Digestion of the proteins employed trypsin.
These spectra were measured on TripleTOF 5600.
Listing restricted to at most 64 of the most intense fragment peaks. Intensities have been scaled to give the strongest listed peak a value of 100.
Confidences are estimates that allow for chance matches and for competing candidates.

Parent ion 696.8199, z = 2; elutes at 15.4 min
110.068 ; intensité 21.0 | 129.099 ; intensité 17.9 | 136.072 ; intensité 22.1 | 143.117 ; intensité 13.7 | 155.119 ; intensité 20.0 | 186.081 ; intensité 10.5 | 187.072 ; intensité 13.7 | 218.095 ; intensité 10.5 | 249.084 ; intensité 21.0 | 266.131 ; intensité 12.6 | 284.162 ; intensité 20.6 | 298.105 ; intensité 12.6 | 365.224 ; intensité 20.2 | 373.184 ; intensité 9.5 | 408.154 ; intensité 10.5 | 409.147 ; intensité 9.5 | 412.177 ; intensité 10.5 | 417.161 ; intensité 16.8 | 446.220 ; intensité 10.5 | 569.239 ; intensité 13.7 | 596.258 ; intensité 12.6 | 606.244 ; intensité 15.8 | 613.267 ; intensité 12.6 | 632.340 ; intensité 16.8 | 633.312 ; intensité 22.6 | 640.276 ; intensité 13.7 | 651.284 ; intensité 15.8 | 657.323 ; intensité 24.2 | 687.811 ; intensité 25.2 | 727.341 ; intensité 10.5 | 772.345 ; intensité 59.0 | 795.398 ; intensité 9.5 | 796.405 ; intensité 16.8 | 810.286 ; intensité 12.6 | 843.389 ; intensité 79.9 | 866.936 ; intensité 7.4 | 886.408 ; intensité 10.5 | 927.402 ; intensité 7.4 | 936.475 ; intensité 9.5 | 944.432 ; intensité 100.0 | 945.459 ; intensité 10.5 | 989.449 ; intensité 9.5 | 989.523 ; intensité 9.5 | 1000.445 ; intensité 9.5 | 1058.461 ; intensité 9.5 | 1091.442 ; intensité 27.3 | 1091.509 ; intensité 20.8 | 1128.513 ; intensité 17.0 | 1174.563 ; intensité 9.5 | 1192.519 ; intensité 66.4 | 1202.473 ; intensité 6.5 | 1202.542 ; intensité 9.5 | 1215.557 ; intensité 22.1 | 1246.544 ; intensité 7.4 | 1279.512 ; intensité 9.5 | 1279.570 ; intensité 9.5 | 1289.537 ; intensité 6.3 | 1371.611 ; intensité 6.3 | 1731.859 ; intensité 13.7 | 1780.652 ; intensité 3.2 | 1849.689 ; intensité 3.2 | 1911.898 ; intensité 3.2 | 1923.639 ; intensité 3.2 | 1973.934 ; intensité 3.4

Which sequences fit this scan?
  ISTM(+15.99)TADEYFAK [0.99]

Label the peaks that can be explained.
365.224 [y(3)]; 657.323 [y(5)]; 772.345 [y(6)]; 843.389 [y(7)]; 944.432 [y(8)]; 1192.519 [y(10)]; 1279.570 [y(11)]; 640.276 [y(11)++]; 1246.544 [b(11)]; 927.402 [y(8)-NH3]; 1128.513 [y(10)-CH4SO]; 1215.557 [y(11)-CH4SO]; 284.162 [b(3)-H2O]; 687.811 [prec-H2O++]; 187.072 [internal-AD]; 417.161 [internal-TADE]

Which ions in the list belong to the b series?
b11.

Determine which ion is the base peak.
The ion y(8) gives the peak at m/z 944.432; it corresponds to the last 8 residues (TADEYFAK), charge 1+.

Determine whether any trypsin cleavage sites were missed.
The peptide contains none.